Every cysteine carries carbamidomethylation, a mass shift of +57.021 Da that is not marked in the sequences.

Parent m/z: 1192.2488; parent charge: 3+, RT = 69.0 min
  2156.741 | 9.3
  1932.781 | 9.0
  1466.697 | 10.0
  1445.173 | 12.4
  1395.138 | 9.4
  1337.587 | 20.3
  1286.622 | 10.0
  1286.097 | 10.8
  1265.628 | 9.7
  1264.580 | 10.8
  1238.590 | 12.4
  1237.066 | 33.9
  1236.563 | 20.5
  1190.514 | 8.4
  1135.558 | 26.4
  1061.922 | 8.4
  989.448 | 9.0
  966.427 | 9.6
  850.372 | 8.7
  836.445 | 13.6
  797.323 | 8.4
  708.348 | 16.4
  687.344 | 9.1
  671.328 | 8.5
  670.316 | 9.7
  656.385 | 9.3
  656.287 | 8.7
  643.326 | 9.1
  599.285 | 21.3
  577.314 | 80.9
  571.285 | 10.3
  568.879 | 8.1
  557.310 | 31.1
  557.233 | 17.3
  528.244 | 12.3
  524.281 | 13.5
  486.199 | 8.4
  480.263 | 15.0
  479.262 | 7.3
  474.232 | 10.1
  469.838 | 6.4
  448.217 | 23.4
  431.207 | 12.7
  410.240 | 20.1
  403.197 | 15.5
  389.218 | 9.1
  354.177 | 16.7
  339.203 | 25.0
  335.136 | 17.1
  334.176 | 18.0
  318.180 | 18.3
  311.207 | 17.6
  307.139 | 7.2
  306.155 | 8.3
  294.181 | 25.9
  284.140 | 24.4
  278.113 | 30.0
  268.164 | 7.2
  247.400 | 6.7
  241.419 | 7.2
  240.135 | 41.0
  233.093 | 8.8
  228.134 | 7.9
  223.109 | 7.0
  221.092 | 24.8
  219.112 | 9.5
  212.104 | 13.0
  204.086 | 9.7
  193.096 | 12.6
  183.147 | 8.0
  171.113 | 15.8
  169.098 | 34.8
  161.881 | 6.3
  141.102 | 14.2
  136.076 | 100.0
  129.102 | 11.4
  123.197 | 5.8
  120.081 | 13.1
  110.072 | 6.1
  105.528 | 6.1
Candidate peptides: no confident match

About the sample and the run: Digested with trypsin. Mass spectrometer: Q Exactive Plus. Fragmentation method: HCD.